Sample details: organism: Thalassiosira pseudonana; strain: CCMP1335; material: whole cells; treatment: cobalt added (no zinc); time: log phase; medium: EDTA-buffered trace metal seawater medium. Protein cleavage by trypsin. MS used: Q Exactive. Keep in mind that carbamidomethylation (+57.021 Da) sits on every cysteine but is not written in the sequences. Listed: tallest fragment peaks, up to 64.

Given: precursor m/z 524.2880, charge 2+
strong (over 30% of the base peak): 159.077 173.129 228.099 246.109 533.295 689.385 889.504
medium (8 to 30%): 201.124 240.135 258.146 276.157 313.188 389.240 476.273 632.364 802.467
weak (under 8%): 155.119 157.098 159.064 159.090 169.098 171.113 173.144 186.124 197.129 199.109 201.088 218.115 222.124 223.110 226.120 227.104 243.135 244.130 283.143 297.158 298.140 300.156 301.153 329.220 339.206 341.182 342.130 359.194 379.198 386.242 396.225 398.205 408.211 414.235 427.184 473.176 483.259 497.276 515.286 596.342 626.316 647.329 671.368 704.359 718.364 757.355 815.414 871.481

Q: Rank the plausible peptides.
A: SASLGVGSIEK
Assignment confidence: probable
Alternatives: none found

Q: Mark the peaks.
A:
int GV: 157.098
b2: 159.077
int LG: 171.113
int SL-28: 173.129
int SL: 201.124
a3: 218.115
int VGS-18: 226.120
b3-18: 228.099
int IE: 243.135
int VGS: 244.130
b3: 246.109
y2-18: 258.146
y2: 276.157
int GVGS: 301.153
b4-18: 341.182
b4: 359.194
y3: 389.240
b5-18: 398.205
y4: 476.273
b6-18: 497.276
b6: 515.286
y5: 533.295
y6: 632.364
y7-18: 671.368
y7: 689.385
y8: 802.467
y9: 889.504